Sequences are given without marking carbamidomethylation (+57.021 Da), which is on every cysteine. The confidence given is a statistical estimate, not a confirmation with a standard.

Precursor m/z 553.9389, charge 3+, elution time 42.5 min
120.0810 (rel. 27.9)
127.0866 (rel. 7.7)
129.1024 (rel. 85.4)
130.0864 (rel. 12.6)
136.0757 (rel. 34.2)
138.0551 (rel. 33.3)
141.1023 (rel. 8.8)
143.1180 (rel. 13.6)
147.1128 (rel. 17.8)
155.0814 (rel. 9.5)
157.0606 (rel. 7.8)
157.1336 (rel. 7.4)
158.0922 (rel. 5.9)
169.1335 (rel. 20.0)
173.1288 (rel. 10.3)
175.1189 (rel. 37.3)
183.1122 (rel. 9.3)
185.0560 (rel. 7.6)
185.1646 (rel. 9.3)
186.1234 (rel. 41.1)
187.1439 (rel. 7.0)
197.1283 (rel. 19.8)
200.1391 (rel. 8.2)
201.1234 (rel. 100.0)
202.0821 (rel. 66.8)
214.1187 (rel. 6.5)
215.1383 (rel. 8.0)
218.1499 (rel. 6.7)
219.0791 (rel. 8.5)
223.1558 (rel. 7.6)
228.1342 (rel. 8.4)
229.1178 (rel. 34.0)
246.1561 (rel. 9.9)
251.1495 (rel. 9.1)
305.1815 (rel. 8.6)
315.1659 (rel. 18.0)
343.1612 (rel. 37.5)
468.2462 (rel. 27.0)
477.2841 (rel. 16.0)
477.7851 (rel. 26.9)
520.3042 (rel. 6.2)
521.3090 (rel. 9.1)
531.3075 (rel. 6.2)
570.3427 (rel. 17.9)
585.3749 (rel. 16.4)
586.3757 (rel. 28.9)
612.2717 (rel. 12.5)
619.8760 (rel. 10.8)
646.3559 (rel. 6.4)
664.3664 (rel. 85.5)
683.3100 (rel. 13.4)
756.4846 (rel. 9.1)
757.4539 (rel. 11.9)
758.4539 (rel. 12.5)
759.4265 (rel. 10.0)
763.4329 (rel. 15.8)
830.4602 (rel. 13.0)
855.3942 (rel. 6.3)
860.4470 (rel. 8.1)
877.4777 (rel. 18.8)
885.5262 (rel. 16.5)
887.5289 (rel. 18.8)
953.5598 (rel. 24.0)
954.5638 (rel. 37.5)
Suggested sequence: HSATASGAM[+15.9949]ADIEALAK
Match confidence: 0.90
Molecular formula: C68H114N20O26S; Monoisotopic mass: 1658.7934 Da; Precursor mass error: +0.9 ppm; Intensity explained: 23%; Bond coverage: 7 of 16; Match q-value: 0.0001; Protein: Iron-containing alcohol dehydrogenase (Moth_1024, Q2RJQ1); Protein positions: 39-55; Taxon: Moorella thermoacetica; Measured neutral mass: 1658.795 Da
Peak labels: y1 147.1128; y2 218.1499; y5 531.3075; y7 759.4265; y8 830.4602; b7 612.2717; b8 683.3100; y1-H2O 129.1024; y1-NH3 130.0864; y2-H2O 200.1391; y2-NH3 201.1234

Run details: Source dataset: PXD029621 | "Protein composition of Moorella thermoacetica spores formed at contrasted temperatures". The sample was taken from Moorella thermoacetica ATCC 39073. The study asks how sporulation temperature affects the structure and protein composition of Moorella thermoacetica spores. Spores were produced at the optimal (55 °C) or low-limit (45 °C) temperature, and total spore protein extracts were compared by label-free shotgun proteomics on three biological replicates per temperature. Conditions of this sample: strain: ATCC 39073; material: spores; treatment: sporulation at 55 °C; medium: meat liver agar; extract: total spore protein extract. Cleavage enzyme: trypsin. Mass spectrometer Exactive Plus, fragmentation HCD.